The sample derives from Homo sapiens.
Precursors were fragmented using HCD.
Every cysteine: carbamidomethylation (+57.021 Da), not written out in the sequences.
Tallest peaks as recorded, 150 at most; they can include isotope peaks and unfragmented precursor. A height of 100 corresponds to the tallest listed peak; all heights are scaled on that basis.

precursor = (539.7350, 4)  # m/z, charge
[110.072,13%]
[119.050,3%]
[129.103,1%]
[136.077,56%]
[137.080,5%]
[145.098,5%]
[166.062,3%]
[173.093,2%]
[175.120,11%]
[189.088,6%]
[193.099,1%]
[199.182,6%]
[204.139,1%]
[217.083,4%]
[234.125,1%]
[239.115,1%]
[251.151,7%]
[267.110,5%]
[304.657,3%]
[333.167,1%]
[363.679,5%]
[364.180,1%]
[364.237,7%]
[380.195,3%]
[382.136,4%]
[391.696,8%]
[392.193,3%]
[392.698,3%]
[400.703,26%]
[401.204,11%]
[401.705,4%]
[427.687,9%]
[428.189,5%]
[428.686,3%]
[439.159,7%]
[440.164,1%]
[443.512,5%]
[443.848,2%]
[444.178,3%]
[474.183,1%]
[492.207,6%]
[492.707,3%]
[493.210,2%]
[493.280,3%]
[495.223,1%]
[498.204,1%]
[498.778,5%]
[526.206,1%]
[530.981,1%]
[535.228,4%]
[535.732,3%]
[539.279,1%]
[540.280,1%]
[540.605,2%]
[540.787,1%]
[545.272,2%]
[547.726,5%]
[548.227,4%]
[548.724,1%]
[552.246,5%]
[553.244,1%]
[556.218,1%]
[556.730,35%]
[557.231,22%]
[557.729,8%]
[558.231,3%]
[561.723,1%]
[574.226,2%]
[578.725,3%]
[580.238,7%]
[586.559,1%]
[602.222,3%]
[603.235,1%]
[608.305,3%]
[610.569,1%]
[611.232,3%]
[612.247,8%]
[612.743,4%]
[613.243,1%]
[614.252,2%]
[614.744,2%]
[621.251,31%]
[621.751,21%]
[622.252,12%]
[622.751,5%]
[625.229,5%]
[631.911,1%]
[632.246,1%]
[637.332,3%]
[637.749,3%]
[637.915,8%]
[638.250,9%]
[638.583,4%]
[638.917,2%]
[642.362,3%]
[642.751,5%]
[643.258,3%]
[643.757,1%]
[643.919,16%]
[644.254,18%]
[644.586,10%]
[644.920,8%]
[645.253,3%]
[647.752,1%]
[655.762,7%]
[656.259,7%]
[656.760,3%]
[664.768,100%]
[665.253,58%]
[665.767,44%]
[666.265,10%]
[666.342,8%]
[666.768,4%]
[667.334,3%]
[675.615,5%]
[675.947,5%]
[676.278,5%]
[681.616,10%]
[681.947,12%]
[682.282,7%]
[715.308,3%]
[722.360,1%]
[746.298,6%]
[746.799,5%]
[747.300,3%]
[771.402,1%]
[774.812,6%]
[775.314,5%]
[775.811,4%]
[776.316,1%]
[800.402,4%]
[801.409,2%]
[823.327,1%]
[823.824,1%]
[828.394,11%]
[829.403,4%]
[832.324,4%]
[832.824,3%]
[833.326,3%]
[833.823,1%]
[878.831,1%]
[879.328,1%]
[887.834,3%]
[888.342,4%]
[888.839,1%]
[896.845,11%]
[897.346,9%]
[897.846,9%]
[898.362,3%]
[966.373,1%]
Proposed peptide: IIHEDGYSEEECRQ(deam)YRA
How sure: 0.90
Lower-ranked matches: -
Modified residues: deamidation on Q14; Molecular formula: C90H134N26O34S; Theoretical neutral mass: 2154.9276 Da; Error: -7.8 ppm; Matched intensity: 57%; Backbone bonds with an ion: 9 of 16; Protein: Guanine nucleotide-binding protein G(i) subunit alpha-2 (GNAI2, P04899); Species: Homo sapiens; Measured neutral mass: 2154.911 Da; Stretches of unproven order: E10-A17
Fragment assignments:
y8²⁺ 556.730
y9²⁺ 621.251
y10²⁺ 664.768
y10³⁺ 443.512
y11²⁺ 746.298
y12²⁺ 774.812
y13²⁺ 832.324
y14²⁺ 896.845
y15³⁺ 643.919
y16³⁺ 681.616
b3 364.237
b4 493.280
b5 608.305
b5²⁺ 304.657
b6²⁺ 333.167
b7 828.394
y3-NH3 392.193
y8-H2O²⁺ 547.726
y9-H2O²⁺ 612.247
y10-H2O²⁺ 655.762
y13-H2O²⁺ 823.327
y14-H2O²⁺ 887.834
y14-NH3²⁺ 888.342
a2 199.182
prec-H2O⁴⁺ 535.228
imm H 110.072
imm Y 136.077
imm Y+i 137.080
y10³⁺+i 443.848
y10³⁺+2i 444.178
y8-H2O²⁺+i 548.227
y8-H2O²⁺+2i 548.724
y8²⁺+i 557.231
y8²⁺+2i 557.729
y8²⁺+3i 558.231
y9-H2O²⁺+i 612.743
y9-H2O²⁺+2i 613.243
y9²⁺+i 621.751
y9²⁺+2i 622.252
y9²⁺+3i 622.751
y15³⁺+i 644.254
y15³⁺+2i 644.586
y15³⁺+3i 644.920
y10-H2O²⁺+i 656.259
y10-H2O²⁺+2i 656.760
y16³⁺+i 681.947
y16³⁺+2i 682.282
y11²⁺+i 746.799
y11²⁺+2i 747.300
y12²⁺+i 775.314
y12²⁺+2i 775.811
y12²⁺+3i 776.316
y13-H2O²⁺+i 823.824
b7+i 829.403
y13²⁺+i 832.824
y13²⁺+2i 833.326
y13²⁺+3i 833.823
y14-NH3²⁺+i 888.839
y14²⁺+i 897.346
y14²⁺+2i 897.846